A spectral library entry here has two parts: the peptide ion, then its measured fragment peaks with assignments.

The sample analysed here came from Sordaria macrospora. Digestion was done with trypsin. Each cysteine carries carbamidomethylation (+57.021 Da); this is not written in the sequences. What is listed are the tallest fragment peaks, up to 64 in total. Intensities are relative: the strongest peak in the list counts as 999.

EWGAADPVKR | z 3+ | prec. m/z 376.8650
84.045	32	Imm-E-18
84.081	24	Imm-K-17
86.097	95	?
101.071	129	?
102.055	22	a1
115.087	20	AA-28 internal
120.081	42	?
129.102	64	?
130.065	169	?
132.081	95	?
136.076	37	?
139.050	24	?
141.066	15	?
143.081	22	AA internal
153.066	26	?
155.082	57	?
157.061	61	?
157.133	69	?
159.077	21	AD-28 internal
159.091	44	Imm-W
169.133	22	?
170.060	30	?
175.119	99	y1
187.071	34	AD internal
187.086	81	?
200.103	79	GAA internal
225.102	32	?
253.097	27	?
257.124	201	?
258.108	16	AAD internal
270.123	363	?
280.107	78	?
288.135	47	a2
298.118	82	b2-18
303.214	53	y2
307.684	43	y5^2+
315.129	48	GAAD internal
315.177	16	?
343.202	77	y6^2+
344.740	26	?
355.139	40	b3-18
402.281	63	y3
407.232	155	y8^2+
441.279	11	?
458.309	41	?
462.246	22	?
463.754	23	?
464.245	34	?
482.311	12	y4-17
499.335	999	y4
526.241	11	?
586.398	19	?
614.362	95	y5
685.396	133	y6
756.439	62	y7
ID confidence: 0.99

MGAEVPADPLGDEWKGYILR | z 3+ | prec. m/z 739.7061
159.091	18	Imm-W
161.074	19	a2
169.097	64	PA internal
175.119	110	y1
183.112	34	?
183.148	61	?
189.069	246	b2
201.087	128	AE internal
229.118	39	EV internal
243.115	38	?
258.108	247	GAE internal
260.106	300	b3
268.165	20	VPA internal
284.124	446	PAD internal
288.138	20	?
288.202	36	y2
300.155	49	AEV internal
326.117	79	?
329.181	50	?
357.176	157	GAEV internal
361.153	81	a4
371.138	52	b4-18
381.176	30	PADP internal
383.191	112	VPAD internal
389.148	373	b4
395.193	39	?
399.170	19	?
401.287	30	y3
412.217	21	?
421.278	21	?
443.196	116	?
460.222	178	a5
466.264	52	?
488.217	93	b5
494.258	44	PADPL internal
512.237	22	PLGDE internal
551.281	19	PADPLG internal
619.318	22	?
621.370	235	y5
625.293	21	?
627.299	75	?
666.305	84	?
683.287	27	?
698.310	20	PLGDEW internal
724.391	168	?
749.469	120	y6
781.407	37	y13^2+
781.901	75	?
795.352	20	?
817.416	29	?
865.950	215	?
915.476	45	?
935.540	193	y7
1064.595	140	y8
1179.608	110	y9
1236.635	502	y10
1339.850	19	?
1349.698	90	?
1446.771	999	y12
1448.741	19	?
1561.757	23	?
1562.780	46	?
1633.801	55	?
1729.883	547	y15
ID confidence: 0.99